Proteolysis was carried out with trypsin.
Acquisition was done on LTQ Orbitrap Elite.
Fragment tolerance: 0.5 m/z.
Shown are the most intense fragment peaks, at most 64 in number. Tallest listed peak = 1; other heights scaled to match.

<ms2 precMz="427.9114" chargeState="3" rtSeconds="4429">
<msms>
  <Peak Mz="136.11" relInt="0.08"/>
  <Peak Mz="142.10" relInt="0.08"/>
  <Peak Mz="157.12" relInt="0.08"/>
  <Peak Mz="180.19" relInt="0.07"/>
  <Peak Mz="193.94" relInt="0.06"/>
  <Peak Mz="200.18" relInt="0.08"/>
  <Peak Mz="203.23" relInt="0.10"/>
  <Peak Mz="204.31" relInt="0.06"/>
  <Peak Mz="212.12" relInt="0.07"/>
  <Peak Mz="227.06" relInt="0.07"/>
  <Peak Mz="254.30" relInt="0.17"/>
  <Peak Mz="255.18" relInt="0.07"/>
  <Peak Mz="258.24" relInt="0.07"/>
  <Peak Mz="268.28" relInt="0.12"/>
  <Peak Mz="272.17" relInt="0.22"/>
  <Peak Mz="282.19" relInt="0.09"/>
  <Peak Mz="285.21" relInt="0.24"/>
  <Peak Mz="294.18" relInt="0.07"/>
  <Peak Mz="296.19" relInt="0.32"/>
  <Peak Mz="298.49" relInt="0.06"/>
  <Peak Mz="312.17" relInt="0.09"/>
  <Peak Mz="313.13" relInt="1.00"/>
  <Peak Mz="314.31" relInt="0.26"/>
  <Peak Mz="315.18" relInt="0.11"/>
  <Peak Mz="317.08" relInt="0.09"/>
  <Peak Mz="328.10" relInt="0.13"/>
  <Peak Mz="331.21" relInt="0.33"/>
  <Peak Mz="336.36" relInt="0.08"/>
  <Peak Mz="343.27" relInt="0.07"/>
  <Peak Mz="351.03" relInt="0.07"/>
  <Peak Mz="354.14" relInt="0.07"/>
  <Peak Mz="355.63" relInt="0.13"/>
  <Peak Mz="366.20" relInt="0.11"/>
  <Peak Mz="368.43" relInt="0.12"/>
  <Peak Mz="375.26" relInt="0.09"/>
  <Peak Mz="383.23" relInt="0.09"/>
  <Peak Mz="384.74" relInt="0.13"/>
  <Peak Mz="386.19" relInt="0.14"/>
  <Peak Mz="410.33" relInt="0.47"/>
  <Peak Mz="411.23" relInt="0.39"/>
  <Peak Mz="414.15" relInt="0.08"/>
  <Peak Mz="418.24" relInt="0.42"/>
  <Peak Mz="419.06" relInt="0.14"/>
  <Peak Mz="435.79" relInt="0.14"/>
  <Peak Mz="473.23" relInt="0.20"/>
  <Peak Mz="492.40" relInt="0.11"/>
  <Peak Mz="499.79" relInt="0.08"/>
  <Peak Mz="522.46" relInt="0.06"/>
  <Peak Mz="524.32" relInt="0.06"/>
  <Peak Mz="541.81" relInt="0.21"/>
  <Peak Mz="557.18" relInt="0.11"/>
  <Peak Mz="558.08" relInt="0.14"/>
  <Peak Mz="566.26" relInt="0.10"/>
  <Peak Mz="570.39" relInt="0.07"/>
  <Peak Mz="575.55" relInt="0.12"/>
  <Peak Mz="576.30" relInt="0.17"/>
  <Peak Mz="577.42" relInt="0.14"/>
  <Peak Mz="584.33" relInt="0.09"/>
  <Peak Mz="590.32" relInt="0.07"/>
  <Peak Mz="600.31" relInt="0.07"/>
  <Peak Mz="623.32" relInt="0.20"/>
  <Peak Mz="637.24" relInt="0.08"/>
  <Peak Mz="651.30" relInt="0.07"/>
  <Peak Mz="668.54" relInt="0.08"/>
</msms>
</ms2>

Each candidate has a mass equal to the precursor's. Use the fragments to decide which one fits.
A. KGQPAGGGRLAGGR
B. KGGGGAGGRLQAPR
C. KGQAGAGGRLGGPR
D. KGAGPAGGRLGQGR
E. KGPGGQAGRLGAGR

Best fit: C

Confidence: 95%
Ions assigned:
- y2, 272.17
- y4, 386.19
- b7, 570.39
- y1-H2O, 157.12
- y3-NH3, 312.17
- b3-H2O, 296.19